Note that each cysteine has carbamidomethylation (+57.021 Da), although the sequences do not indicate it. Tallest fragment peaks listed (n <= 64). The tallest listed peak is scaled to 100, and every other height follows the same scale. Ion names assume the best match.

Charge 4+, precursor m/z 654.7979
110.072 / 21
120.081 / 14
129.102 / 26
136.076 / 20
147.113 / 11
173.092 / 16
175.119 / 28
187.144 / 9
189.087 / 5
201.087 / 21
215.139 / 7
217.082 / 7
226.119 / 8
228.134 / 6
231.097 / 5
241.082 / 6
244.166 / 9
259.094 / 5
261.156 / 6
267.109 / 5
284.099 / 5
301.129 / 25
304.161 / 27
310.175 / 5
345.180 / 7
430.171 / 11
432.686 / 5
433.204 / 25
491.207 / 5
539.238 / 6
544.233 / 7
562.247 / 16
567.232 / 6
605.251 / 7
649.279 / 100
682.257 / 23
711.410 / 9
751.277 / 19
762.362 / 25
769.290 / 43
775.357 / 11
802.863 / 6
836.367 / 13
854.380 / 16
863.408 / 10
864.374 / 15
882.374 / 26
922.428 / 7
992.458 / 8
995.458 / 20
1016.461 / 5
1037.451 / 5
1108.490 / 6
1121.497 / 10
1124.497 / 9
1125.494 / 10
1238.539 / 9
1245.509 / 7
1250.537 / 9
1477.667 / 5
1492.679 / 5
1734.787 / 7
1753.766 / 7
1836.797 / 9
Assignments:
175.119	y1 +R
304.161	y2 +E
433.204	y3 +E
562.247	y4 +E
649.279	y5 +S
762.362	y6 +L
863.408	y7 +T
992.458	y8 +E
1121.497	y9 +E
1250.537	y10 +E
1492.679	y12 +NK
1734.787	y14 +LE
301.129	b2 +YH
430.171	b3 +E
567.232	b4 +H
682.257	b5 +D
769.290	b6 +S
882.374	b7 +L
995.458	b8 +L
1124.497	b9 +E
1238.539	b10 +N
1753.766	b14
544.233	y4-H2O
751.277	b6-H2O
432.686	b7-H2O++
1477.667	b12-H2O
1836.797	b15-H2O
539.238	a4
854.380	a7
187.144	int. TL-CO
189.087	int. SE-CO
215.139	int. TL
217.082	int. SE
231.097	int. ET
241.082	int. EE-H2O
259.094	int. EE
267.109	int. HE
110.072	imm. H
136.076	imm. Y
1125.494	b9 13C
Peptide call: YHEHDSLLENKEEETLSEEER - confident
Mods: none
Elemental formula: C109H166N30O45
Theoretical neutral mass: 2615.1623 Da
Precursor mass error: +0.1 ppm
Share of listed intensity explained: 73%
Bond coverage: 19 of 20
Observed mass: 2615.162 Da
Residues the ladder does not order: Y1-H2

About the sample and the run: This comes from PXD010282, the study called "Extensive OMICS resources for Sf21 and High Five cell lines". Organisms in this study: Spodoptera frugiperda and Trichoplusia ni. Recorded for this sample: strain: Sf21; material: cells; extract: tryptic peptides, high pH reversed-phase prefractionated; method: MaxQuant Andromeda peak list, HCD FTMS. Protease for the digest: trypsin. Peaks come from MaxQuant's processed lists, in which most multiply charged fragments are given as 1+.